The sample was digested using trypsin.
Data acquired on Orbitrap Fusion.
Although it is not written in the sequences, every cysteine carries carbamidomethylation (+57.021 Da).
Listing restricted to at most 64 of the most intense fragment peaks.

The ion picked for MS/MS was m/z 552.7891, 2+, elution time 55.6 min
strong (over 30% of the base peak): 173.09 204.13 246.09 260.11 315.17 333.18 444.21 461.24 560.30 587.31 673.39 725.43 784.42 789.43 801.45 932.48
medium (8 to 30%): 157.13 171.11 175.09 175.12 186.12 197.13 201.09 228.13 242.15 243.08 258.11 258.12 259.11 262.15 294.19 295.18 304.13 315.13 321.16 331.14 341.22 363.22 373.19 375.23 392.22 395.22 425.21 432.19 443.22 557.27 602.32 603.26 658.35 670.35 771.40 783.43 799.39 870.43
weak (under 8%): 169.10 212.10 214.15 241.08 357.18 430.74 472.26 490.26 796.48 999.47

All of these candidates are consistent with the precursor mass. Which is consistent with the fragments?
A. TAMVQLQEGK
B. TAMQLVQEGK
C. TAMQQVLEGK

The answer is B.

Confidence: 99%
Explained peaks: b(2)+ 173.09; y(2)-H2O+ 186.12; y(2)+ 204.13; int(QL-CO) 214.15; int(VQ) 228.13; int(QL) 242.15; int(MQ) 260.11; b(3)+ 304.13; int(QEG) 315.13; y(3)-H2O+ 315.17; int(AMQ) 331.14; y(3)+ 333.18; int(QLV) 341.22; int(VQE) 357.18; int(MQL) 373.19; y(7)-H2O++ 392.22; b(4)+ 432.19; y(4)-H2O+ 443.22; y(4)-NH3+ 444.21; y(4)+ 461.24; int(MQLV) 472.26; y(5)+ 560.30; y(6)+ 673.39; y(7)-H2O+ 783.43; y(7)-NH3+ 784.42; y(7)+ 801.45; y(8)+ 932.48
Another precursor seems to contribute: ARAEELEAEAPDTVR (3+), giving y(1)+ 175.12; y(3)+ 375.23; y(4)+ 490.26; b(5)+ 557.27; y(5)+ 587.31; y(6)+ 658.35; b(6)+ 670.35; b(7)+ 799.39; b(8)+ 870.43; b(9)+ 999.47